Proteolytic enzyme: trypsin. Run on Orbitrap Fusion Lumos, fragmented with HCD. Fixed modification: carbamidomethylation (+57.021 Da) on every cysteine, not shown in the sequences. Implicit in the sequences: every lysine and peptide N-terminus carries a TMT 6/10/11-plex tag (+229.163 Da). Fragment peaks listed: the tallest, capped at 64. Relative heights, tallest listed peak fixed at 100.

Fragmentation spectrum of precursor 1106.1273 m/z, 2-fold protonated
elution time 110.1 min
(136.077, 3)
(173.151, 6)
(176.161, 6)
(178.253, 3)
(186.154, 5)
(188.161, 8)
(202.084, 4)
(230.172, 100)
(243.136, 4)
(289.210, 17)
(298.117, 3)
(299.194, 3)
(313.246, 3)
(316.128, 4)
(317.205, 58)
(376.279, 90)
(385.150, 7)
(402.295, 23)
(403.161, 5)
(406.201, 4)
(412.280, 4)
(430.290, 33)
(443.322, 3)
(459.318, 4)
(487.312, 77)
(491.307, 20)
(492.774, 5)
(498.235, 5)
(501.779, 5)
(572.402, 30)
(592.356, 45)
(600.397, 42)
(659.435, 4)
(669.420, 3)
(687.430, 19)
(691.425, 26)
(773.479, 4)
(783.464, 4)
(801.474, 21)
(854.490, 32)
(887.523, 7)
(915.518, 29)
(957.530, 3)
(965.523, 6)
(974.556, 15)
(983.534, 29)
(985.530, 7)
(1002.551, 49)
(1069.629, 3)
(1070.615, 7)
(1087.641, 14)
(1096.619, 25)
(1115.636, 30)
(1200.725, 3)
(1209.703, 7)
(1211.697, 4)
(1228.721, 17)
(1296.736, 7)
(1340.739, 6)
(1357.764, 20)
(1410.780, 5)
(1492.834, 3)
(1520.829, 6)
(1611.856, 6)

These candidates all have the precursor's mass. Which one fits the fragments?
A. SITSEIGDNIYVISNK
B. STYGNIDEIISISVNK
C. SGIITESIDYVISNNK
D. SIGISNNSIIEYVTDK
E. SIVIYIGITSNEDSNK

D, peptide SIGISNNSIIEYVTDK. For the b and y ions, the match counts are 3 for A, 2 for B, 6 for C, 23 for D and 3 for E.

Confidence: almost certain, 99%
Interpreted peaks:
y1	376.279
y2	491.307
y3	592.356
y4	691.425
y5	854.490
y6	983.534
y7	1096.619
y8	1209.703
y9	1296.736
y10	1410.780
y12	1611.856
b1	317.205
b2	430.290
b3	487.312
b4	600.397
b5	687.430
b6	801.474
b7	915.518
b8	1002.551
b9	1115.636
b10	1228.721
b11	1357.764
b12	1520.829
y6-18	965.523
b2-18	412.280
b5-18	669.420
b6-18	783.464
b8-17	985.530
b10-17	1211.697
b11-17	1340.739
a1	289.210
a2	402.295
a3	459.318
a4	572.402
a5	659.435
a6	773.479
a7	887.523
a8	974.556
a9	1087.641
a10	1200.725
a12	1492.834
internal-SN	202.084
internal-IE	243.136
internal-SNN-18	298.117
internal-SNN	316.128
internal-SNNS	403.161
internal-IEY	406.201
imm. Y	136.077
intact tag	230.172